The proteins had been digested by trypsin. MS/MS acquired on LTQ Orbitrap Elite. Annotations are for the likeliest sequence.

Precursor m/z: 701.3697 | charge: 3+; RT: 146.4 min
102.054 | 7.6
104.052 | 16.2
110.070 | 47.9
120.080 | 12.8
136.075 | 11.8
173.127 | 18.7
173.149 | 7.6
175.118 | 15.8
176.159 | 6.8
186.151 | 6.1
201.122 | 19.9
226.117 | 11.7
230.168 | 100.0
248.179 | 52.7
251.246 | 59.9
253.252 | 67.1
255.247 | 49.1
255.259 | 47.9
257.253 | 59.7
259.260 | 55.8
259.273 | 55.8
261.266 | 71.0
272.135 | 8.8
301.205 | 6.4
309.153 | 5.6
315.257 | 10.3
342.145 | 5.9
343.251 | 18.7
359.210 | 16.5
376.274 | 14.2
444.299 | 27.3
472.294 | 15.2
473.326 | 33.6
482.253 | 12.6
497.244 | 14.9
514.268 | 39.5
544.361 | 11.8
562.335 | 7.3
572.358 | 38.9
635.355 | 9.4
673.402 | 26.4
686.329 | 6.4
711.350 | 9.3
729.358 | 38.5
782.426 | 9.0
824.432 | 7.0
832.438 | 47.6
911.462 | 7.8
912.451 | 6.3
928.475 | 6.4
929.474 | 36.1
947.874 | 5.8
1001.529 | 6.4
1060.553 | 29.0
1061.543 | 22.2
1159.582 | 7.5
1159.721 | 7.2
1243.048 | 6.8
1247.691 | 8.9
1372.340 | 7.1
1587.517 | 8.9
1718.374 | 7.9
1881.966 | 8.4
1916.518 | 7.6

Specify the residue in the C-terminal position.
It is arginine (R).

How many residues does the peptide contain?
Residues: 16.

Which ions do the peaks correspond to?
175.118 y1 +R
514.268 y4 +PQN
729.358 y6 +NT
929.474 y8 +SL
343.251 b1 +[TMT6plex]-I
444.299 b2 +T
572.358 b3 +Q
832.438 b5 +EM
1060.553 b7 +ID
272.135 y2-NH3
497.244 y4-NH3
711.350 y6-H2O
824.432 y7-H2O
911.462 y8-H2O
912.451 y8-NH3
315.257 a1
544.361 a3
102.054 E immonium
104.052 M immonium
230.168 cleaved tag

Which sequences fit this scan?
[TMT6plex]-ITQEMIDISLNTPQNR
Conf.: high

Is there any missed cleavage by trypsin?
There are none.

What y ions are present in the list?
y1, y4, y6 and y8.

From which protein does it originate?
VWFD domain-containing protein (MGAL_10B092382A, A0A8B6HNF8), residues 1661 to 1676.